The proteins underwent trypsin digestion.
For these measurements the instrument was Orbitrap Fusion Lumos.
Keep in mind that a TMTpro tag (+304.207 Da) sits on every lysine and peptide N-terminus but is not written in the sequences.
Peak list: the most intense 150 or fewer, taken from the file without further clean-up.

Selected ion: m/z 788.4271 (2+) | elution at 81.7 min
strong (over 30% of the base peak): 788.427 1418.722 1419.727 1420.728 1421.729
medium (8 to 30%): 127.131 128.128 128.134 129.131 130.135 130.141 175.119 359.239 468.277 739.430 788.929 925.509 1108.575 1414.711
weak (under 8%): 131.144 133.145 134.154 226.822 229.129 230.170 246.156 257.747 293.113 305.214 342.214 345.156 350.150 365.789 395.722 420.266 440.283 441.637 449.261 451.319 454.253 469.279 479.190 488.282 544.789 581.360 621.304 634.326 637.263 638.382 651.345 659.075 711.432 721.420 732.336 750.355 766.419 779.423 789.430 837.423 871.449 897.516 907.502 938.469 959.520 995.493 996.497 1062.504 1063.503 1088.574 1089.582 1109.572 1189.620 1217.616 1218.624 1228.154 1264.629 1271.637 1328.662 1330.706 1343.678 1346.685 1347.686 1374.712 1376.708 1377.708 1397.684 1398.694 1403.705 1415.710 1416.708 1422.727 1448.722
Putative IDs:
  YLGTWYEIAR | 99%
PTMs: only the fixed ones
Calculated monoisotopic mass: 1574.8418 Da
Mass error: -1.3 ppm
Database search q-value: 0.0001
Measured neutral mass: 1574.840 Da
Ions assigned:
  788.427 prec++
  127.131 reporter
  129.131 reporter
  130.135 reporter
  128.134 reporter
  128.128 reporter
  788.929 prec++ isotope
  130.141 reporter
  468.277 b1+
  1108.575 y9+
  925.509 b5+
  739.430 b4+
  175.119 y1+
  359.239 y3+
  134.154 reporter
  995.493 y8+
  1217.616 b7+
  131.144 reporter
  581.360 b2+
  440.283 a1+
  133.145 reporter
  779.423 prec-H2O++
  305.214 whole tag
  229.129 y2-NH3+
  638.382 b3+
  1088.574 b6+
  837.423 y6+
  721.420 b4-H2O+
  897.516 a5+
  1330.706 b8+
  342.214 y3-NH3+
  907.502 b5-H2O+
  246.156 y2+
  1109.572 y9+ isotope
  938.469 y7+
  789.430 prec++ 2nd isotope
  488.282 y4+
  479.190 int WYE
  1218.624 b7+ isotope
  651.345 y5+
  711.432 a4+
  469.279 b1+ isotope
  1189.620 a7+
  1089.582 b6+ isotope
  996.497 y8+ isotope
  345.156 int GTW